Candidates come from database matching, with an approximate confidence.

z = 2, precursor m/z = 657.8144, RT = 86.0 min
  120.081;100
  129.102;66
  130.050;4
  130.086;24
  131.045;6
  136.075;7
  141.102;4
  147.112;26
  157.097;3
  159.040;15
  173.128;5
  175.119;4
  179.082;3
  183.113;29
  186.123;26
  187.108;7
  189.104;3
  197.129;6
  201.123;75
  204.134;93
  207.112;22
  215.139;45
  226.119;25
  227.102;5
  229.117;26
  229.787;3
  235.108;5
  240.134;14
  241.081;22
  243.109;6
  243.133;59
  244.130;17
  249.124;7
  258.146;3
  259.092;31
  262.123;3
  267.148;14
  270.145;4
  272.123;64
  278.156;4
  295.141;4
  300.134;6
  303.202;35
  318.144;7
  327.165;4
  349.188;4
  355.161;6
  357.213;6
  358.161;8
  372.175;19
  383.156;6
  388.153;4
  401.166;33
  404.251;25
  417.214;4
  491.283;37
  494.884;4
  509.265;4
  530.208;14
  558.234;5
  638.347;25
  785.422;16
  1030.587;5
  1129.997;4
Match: (carb)-DLEEFFSTVGK (90%)
Calculated mass: 1313.6139 Da | Precursor mass error: +0.2 ppm | Share of listed intensity explained: 83% | Bond coverage: 10 of 10 | Protein: RNA-binding protein 39 (RBM39, Q14498) | Location: 168-178 | Stretches of unproven order: none
Fragment matches: y1 147.11, y2 204.13, y3 303.20, y4 404.25, y5 491.28, y6 638.35, y7 785.42, b1 159.04, b2 272.12, b3 401.17, b4 530.21, y1-H2O 129.10, y1-NH3 130.09, y2-H2O 186.12, y2-NH3 187.11, b3-H2O 383.16, a1 131.05, a2 244.13, internal VG 157.10, internal TV-CO 173.13, internal TV-H2O 183.11, internal TV 201.12, internal FS-CO 207.11, internal LE-CO 215.14, internal FS 235.11, internal TVG-H2O 240.13, internal EE-H2O 241.08, internal LE 243.13, internal TVG 258.15, internal EE 259.09, internal LEE 372.18, imm(F) 120.08

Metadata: Taxon: Homo sapiens. The study maps proteins that co-purify with FLAG-tagged RAD52 in HEK293T cells and asks how the interactome changes when CPSF6 is depleted by shRNA. RAD52-FLAG pulldowns from CPSF6-knockdown and control-shRNA cells are compared, with an empty-vector FLAG pulldown as background control. Experimental condition: strain: HEK293T; material: cells; genotype: control shRNA; treatment: RAD52-FLAG bait; extract: anti-FLAG immunoprecipitation. The enzyme used for digestion was trypsin. Spectra from Q Exactive, fragmentation method HCD.